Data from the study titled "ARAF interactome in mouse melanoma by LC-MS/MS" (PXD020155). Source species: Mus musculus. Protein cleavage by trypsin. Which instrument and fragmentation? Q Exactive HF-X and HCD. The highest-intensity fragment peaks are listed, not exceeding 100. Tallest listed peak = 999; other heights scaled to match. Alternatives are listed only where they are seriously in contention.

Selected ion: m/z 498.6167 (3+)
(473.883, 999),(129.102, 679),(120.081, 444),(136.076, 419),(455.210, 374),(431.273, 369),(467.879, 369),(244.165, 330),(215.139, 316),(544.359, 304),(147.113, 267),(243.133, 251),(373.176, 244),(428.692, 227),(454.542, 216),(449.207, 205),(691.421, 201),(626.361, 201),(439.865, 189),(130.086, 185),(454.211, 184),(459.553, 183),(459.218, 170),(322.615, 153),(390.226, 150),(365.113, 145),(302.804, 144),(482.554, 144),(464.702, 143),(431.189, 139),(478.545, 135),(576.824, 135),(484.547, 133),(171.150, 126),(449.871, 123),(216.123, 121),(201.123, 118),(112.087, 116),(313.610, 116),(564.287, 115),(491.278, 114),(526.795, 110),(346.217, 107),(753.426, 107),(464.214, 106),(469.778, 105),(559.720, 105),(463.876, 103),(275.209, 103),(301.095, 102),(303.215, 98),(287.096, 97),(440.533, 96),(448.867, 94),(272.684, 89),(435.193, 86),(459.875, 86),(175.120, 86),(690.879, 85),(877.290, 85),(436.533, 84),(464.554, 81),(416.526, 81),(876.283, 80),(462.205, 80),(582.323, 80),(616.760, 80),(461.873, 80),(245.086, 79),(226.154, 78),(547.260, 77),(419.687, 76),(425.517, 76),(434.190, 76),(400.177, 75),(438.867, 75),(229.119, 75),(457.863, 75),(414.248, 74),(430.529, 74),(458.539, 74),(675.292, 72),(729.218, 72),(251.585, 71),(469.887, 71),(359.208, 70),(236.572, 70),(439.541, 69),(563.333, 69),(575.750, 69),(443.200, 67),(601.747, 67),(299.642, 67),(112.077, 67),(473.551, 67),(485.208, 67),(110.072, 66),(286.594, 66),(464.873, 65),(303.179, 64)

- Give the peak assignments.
  147.113	y1
244.165	y2
753.426	y6
469.778	y8^2
576.824	y10^2
626.361	y11^2
690.879	y12^2
243.133	b2
129.102	y1-18
130.086	y1-17
226.154	y2-18
215.139	a2
120.081	immonium F
136.076	immonium Y

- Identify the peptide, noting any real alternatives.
  * IEVVDGKYAFKPK (99%)

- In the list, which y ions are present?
  y1, y2, y6, y8, y10, y11 and y12.